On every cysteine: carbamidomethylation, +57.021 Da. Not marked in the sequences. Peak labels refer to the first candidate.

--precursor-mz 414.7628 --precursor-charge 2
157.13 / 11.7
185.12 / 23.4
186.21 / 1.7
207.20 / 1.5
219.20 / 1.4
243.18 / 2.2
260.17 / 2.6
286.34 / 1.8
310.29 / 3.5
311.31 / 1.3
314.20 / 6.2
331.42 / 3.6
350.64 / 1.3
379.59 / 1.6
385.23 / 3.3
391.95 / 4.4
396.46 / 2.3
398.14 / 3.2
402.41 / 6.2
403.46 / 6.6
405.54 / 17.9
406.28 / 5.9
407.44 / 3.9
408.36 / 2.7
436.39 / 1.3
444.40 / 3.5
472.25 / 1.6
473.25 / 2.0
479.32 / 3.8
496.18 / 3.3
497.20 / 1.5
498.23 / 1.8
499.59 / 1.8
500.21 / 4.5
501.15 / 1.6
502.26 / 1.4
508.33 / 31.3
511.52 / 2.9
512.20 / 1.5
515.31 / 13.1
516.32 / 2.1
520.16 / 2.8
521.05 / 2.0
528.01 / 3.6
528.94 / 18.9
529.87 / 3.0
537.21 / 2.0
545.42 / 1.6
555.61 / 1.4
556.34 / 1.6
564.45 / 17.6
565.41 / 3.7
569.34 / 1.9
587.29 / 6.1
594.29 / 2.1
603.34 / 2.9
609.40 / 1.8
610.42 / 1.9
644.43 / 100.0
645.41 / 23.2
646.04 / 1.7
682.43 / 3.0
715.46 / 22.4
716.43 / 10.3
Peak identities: 260.17 (y2), 444.40 (y4), 515.31 (y5), 644.43 (y6), 715.46 (y7), 185.12 (b2), 385.23 (b4), 682.43 (b7), 243.18 (y2-NH3), 157.13 (a2), 405.54 (prec-H2O^2+), 516.32 (y5 13C), 645.41 (y6 13C), 716.43 (y7 13C)
Peptide call: IAEALALK
Probability: 0.99
Runners-up: none close
Molecular formula: C38H69N9O11
Explained intensity: 55%
Cleavages seen: 6 of 7
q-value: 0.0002

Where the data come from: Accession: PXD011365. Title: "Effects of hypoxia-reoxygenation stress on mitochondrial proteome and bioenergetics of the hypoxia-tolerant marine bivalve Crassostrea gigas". Sample species: Magallana gigas. Sample details: material: gill mitochondria; extract: phosphoprotein-enriched mitochondrial proteins. The protein sample was treated with trypsin for digestion. Fragment tolerance: 0.5 m/z.